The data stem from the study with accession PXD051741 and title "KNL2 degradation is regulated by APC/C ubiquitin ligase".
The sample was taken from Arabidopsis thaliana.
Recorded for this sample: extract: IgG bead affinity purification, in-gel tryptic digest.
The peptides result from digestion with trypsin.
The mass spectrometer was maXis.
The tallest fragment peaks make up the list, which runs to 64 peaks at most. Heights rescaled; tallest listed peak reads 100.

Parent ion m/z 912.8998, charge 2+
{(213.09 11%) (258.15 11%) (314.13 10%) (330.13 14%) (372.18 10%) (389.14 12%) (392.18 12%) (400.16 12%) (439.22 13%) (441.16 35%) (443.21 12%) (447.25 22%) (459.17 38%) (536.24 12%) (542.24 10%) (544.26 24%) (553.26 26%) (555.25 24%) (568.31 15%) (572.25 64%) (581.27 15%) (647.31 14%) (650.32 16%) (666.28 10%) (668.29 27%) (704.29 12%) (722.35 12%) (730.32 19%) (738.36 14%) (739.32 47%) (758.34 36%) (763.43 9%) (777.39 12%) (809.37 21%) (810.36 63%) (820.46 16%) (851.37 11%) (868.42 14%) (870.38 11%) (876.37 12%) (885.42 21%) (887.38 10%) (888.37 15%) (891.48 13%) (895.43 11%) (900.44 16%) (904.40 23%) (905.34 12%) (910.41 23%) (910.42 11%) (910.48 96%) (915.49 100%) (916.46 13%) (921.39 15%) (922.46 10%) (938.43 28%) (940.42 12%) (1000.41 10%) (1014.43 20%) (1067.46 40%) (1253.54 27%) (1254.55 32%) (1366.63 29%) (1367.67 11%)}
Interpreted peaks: [(439.22, "y(3)"), (553.26, "y(4)"), (668.29, "y(5)"), (739.32, "y(6)"), (810.36, "y(7)"), (938.43, "y(8)"), (1067.46, "y(9)"), (1253.54, "y(10)"), (1366.63, "y(11)"), (330.13, "b(3)"), (459.17, "b(4)"), (572.25, "b(5)"), (758.34, "b(6)"), (887.38, "b(7)"), (258.15, "y(2)-H2O"), (921.39, "y(8)-NH3"), (441.16, "b(4)-H2O"), (544.26, "a(5)"), (372.18, "int EEL"), (443.21, "int AEEL"), (1254.55, "y(10) isotope")]
Best hit: EAEELWEQAADNYEK - 99%
Mass error: +0.0 ppm | Bond coverage: 10 of 14 | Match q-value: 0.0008